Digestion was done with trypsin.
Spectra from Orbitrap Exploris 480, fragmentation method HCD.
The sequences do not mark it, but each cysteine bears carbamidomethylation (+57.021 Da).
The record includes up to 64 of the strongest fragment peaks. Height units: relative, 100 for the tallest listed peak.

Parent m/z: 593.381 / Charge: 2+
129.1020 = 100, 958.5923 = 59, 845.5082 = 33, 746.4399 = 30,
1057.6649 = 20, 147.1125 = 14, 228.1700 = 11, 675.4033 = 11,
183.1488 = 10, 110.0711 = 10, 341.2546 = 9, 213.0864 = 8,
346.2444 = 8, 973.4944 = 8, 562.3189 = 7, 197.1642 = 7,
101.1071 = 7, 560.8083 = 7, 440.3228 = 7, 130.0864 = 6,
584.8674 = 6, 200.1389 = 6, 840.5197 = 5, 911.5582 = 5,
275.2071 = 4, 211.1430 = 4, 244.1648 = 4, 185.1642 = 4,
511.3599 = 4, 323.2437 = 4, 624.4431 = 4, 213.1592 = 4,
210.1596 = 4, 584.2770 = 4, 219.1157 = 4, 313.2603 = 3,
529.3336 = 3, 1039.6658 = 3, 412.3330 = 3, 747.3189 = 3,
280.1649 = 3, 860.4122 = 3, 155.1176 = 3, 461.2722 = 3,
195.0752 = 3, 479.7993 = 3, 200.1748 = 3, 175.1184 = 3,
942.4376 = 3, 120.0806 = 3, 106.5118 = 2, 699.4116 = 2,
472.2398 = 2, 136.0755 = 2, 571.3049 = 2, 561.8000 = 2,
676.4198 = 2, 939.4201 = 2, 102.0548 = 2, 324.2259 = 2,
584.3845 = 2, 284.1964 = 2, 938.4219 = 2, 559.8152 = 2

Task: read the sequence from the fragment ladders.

The neutral mass is 1184.747 Da for the 2+ precursor at m/z 593.381.

We read the y series from the C-terminus, starting from water plus a proton (19.018):
y1 147.1125: +128.0947 = K
y2 275.2071: +128.0946 = K
y3 346.2444: +71.0373 = A
y4 461.2722: +115.0278 = D
y5 562.3189: +101.0467 = T
y6 675.4033: +113.0844 = L/I
y7 746.4399: +71.0366 = A
y8 845.5082: +99.0683 = V
y9 958.5923: +113.0841 = L/I
y10 1057.6649: +99.0726 = V
Last y ion to whole peptide (MH+): 128.09 = K

b series, read from the N-terminus, beginning at a proton (1.007):
b2 228.1700: +227.1627 = possibly K + V
b3 341.2546: +113.0846 = L/I
b4 440.3228: +99.0682 = V
b5 511.3599: +71.0371 = A
b6 624.4431: +113.0832 = L/I
b8 840.5197: +216.0766 = possibly D + T, or E + S
b9 911.5582: +71.0385 = A
MH+ - H2O - last b ion: 256.19 = possibly K + K

Record: peptide KVIVAITDAKK, matched; mass 1184.749 Da, calculated. Telling L from I takes more than these masses.

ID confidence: 99%
Ions assigned:
a1	101.11
y1-H2O	129.10
y1-NH3	130.09
y1	147.11
internal-VI-CO	185.16
internal-AK	200.14
a2	200.17
b2-H2O	210.16
b2-NH3	211.14
internal-VI	213.16
b2	228.17
y2	275.21
internal-IVA	284.20
a3	313.26
b3-H2O	323.24
b3-NH3	324.23
b3	341.25
y3	346.24
b4	440.32
y4	461.27
y9 2+	479.80
b5	511.36
y10 2+	529.33
y5	562.32
precursor-NH3 2+	584.87
b6	624.44
y6	675.40
y7	746.44
b8	840.52
y8	845.51
b9	911.56
y9	958.59
y10	1057.66